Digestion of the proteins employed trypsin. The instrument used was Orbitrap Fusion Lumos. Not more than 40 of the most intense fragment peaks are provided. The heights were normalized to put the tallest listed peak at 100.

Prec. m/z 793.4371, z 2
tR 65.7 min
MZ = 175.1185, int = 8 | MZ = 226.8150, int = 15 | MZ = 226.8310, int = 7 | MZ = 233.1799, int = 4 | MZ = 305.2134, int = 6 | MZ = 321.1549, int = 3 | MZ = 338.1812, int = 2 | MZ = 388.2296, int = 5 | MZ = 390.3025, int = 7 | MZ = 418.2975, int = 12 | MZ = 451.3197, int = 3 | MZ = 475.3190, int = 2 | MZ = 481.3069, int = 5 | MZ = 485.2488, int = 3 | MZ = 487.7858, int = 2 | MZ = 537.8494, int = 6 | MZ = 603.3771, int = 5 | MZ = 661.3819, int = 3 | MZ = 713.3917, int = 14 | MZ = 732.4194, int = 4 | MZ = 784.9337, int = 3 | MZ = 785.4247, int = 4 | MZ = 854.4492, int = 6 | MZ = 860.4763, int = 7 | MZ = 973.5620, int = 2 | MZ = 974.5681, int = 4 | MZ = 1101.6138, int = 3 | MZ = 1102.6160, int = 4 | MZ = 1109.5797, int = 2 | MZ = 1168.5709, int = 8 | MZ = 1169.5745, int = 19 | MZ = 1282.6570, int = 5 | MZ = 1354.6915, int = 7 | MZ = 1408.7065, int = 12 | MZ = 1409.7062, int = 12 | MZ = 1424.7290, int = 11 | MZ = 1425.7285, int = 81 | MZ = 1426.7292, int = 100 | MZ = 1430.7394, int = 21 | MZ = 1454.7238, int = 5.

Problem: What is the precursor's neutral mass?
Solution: The calculation (m/z − 1.00728) × 2 returns 1584.860 Da.

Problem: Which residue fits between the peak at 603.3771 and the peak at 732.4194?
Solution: Peak-to-peak difference 129.0423; matches glutamate (E), residue mass 129.0426.

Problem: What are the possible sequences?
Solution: {"[+304.2071]-IGQEQLQFYR": 0.99}

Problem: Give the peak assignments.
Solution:
175.1185 y(1)
338.1812 y(2)
485.2488 y(3)
854.4492 y(6)
1168.5709 y(9)
418.2975 b(1)
475.3190 b(2)
603.3771 b(3)
732.4194 b(4)
860.4763 b(5)
973.5620 b(6)
1101.6138 b(7)
321.1549 y(2)-NH3
390.3025 a(1)
305.2134 intact tag
1102.6160 b(7)+i

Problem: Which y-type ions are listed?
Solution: y1, y2, y3, y6 and y9.

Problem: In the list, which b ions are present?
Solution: b1, b2, b3, b4, b5, b6 and b7.

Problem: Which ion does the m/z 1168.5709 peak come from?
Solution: m/z 1168.5709 is assigned as y(9), that is, the last 9 residues (GQEQLQFYR), charge 1+.